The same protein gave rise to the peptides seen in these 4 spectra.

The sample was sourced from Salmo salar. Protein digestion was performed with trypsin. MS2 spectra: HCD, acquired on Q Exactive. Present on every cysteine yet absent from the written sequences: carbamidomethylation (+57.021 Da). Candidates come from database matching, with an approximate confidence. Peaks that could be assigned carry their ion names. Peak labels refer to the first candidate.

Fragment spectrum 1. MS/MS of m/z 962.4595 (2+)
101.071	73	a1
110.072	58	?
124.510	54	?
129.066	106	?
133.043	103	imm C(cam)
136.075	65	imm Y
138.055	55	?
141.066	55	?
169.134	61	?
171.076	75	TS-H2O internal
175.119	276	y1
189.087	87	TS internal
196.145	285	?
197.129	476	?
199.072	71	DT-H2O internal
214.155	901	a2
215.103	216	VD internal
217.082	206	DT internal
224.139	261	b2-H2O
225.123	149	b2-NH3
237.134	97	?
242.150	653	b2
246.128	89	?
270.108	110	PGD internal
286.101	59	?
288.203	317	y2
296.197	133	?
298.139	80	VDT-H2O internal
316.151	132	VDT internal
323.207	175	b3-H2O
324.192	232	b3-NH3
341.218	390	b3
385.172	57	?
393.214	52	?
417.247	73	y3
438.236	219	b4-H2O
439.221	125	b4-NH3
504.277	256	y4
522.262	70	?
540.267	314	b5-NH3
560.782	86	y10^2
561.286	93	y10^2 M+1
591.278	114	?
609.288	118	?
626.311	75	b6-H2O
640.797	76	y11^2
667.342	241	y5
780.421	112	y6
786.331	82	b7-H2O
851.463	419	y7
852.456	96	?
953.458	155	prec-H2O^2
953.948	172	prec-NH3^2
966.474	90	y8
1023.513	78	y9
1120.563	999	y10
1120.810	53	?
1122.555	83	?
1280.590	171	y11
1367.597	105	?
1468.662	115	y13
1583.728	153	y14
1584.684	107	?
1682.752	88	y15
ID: QLVDTSCPGDALYSEIR
Certainty: confident

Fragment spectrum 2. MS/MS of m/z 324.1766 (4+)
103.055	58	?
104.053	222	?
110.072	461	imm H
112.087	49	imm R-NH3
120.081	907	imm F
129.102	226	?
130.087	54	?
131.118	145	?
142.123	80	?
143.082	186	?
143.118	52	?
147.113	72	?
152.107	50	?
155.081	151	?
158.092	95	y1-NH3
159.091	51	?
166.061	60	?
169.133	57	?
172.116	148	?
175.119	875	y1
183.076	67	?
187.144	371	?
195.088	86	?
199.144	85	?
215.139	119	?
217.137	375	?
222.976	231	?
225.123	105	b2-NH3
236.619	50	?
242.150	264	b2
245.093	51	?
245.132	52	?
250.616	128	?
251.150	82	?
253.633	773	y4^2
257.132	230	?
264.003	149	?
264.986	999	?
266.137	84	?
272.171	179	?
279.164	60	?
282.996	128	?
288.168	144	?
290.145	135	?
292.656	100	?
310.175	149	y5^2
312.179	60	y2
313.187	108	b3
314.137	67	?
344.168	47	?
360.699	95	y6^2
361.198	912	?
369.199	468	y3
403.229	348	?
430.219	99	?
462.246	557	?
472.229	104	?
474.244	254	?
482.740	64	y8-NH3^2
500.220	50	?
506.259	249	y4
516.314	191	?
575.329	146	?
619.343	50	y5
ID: LQANFTLHGHR
Certainty: confident

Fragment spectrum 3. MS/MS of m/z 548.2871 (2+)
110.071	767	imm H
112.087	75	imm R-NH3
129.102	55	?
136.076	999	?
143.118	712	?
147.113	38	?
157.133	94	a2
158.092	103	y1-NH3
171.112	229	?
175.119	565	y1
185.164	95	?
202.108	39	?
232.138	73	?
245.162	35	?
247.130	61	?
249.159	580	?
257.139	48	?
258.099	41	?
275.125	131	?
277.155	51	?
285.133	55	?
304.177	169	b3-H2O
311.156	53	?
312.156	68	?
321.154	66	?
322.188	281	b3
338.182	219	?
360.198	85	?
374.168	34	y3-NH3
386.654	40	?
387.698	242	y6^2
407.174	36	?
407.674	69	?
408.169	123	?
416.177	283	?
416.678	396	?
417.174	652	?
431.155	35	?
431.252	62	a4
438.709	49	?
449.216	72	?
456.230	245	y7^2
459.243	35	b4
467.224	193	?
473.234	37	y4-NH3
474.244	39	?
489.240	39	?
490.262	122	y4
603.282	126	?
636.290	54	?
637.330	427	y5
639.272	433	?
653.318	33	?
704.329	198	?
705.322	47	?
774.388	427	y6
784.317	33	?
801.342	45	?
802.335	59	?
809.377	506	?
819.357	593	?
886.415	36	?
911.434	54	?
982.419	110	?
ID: AIHHFVTDR
Certainty: confident
Probable second peptide in the scan: LYDTNEQGR (2+), giving 232.138 is y2, 277.155 is b2, 360.198 is y3, 489.240 is y4, 603.282 is y5, 704.329 is y6, 819.357 is y7, 982.419 is y8

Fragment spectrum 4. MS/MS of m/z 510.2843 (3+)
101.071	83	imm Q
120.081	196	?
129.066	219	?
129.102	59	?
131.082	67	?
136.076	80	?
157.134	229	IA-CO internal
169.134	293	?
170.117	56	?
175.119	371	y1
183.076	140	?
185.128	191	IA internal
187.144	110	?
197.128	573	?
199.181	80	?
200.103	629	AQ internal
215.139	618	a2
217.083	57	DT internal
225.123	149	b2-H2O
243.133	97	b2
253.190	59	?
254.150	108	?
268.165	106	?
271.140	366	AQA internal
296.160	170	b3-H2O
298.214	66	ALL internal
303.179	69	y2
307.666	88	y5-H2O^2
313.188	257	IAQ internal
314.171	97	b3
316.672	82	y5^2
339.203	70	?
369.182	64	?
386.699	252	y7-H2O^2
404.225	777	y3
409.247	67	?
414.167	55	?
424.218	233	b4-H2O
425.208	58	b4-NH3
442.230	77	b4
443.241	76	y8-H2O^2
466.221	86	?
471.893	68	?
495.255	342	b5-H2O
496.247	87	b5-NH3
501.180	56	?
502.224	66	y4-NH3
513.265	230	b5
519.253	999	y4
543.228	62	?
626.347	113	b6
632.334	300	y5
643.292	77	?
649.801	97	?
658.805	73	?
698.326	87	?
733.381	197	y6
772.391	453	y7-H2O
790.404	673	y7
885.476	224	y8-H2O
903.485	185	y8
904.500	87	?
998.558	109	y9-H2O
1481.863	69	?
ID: EIAQALLGTLDTQR
Certainty: confident

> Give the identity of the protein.
N-acetylmuramoyl-L-alanine amidase (LOC106564993, A0A1S3L7S4).

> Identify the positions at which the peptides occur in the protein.
AIHHFVTDR (94-102), EIAQALLGTLDTQR (251-264), LQANFTLHGHR (440-450), QLVDTSCPGDALYSEIR (451-467).

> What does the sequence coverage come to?
Covered residues: 51/482 (11%).